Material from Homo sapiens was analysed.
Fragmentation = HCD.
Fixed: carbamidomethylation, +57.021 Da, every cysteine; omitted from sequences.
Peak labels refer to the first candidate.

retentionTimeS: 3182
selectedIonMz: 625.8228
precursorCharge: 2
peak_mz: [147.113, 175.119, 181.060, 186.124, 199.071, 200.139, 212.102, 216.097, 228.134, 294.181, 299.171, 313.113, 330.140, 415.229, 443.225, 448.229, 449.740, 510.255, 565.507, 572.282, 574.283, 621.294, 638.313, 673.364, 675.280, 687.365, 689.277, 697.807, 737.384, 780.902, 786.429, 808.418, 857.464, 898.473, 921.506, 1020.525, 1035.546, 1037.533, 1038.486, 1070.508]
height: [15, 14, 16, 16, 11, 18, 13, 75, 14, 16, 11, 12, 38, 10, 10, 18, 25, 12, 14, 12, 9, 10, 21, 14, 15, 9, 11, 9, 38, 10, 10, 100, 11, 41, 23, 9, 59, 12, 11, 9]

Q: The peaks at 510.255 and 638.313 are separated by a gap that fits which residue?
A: Observed difference: 128.058. Matching residue: glutamine (Q). Residue mass: 128.059.

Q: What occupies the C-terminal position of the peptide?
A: Lysine [K].

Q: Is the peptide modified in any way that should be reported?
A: No, none to report.

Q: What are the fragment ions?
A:
147.113 → y1 +K
294.181 → y2 +F
510.255 → y4 +TD
638.313 → y5 +Q
737.384 → y6 +V
808.418 → y7 +A
921.506 → y8 +I
1035.546 → y9 +N
216.097 → b2 +SQ
330.140 → b3 +N
443.225 → b4 +I
199.071 → b2-NH3
313.113 → b3-NH3
415.229 → a4
200.139 → internal-NI-CO
228.134 → internal-NI
299.171 → internal-NIA

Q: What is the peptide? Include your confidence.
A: SQNIAVQTDFK
Confidence: almost certain, 99%

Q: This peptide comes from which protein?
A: RING finger protein 214 (RNF214, Q8ND24), residues 200 to 210.